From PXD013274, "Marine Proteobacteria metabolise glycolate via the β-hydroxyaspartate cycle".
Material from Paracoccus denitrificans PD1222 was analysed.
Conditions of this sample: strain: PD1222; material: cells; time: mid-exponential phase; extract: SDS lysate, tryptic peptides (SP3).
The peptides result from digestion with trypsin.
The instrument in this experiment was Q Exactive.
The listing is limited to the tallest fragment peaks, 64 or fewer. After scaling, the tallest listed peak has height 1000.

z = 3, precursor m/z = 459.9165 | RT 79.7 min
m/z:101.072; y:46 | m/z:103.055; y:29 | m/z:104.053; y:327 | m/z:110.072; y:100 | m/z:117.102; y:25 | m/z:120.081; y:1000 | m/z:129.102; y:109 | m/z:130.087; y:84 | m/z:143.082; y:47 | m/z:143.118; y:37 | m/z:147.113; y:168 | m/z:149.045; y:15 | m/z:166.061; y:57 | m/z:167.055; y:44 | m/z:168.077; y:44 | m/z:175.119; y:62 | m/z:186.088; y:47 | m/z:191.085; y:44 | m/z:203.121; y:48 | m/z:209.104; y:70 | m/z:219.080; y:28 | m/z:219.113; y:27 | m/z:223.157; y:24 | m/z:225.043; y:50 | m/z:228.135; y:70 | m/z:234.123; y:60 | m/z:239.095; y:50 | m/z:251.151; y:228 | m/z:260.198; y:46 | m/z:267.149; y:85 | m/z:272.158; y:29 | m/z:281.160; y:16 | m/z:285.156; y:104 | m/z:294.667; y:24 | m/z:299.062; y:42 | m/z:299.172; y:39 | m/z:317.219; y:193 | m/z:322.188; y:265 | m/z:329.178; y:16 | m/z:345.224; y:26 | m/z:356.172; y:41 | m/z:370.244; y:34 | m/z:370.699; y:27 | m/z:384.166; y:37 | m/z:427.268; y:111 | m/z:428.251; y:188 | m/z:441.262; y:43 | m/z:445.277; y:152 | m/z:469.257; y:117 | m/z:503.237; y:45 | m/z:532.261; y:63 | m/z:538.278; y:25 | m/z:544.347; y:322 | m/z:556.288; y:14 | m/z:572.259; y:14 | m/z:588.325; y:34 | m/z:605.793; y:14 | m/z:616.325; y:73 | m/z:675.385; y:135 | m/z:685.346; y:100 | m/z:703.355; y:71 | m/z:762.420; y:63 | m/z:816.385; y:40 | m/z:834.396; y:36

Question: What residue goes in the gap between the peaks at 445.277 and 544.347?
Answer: Here the gap is 99.070, a match for valine (V) with its residue mass of 99.068.

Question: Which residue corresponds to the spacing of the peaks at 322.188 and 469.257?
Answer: The spacing comes out at 147.069. That corresponds to phenylalanine (F), residue mass 147.068.

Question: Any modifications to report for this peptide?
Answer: No, nothing to report.

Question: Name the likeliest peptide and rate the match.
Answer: IHAFFSMVQGIK
Reliability: almost certain, 99%

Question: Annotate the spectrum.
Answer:
F immonium	120.08
M immonium	104.05
y5	544.35
b3	322.19
b2	251.15
y3	317.22
y4-NH3	428.25
y1	147.11
y4	445.28
y6	675.39
b4	469.26
y4-H2O	427.27
y1-H2O	129.10
VQG internal	285.16
H immonium	110.07
b6-H2O	685.35
y1-NH3	130.09
b5	616.33
b6	703.36
HA internal	209.10
VQ internal	228.14
y7	762.42
QG internal	186.09
Q immonium	101.07
y2	260.20
HAFF internal	503.24
SM-CO internal	191.09
a4	441.26
HAF internal	356.17
b7-H2O	816.39
QGI internal	299.17
b7	834.40
a5	588.33
SM internal	219.08
AF internal	219.11
a2	223.16

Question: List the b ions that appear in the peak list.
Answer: b2, b3, b4, b5, b6 and b7.

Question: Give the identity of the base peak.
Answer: m/z 120.081, ion F immonium, the immonium ion of phenylalanine.

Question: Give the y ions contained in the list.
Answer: y1, y2, y3, y4, y5, y6 and y7.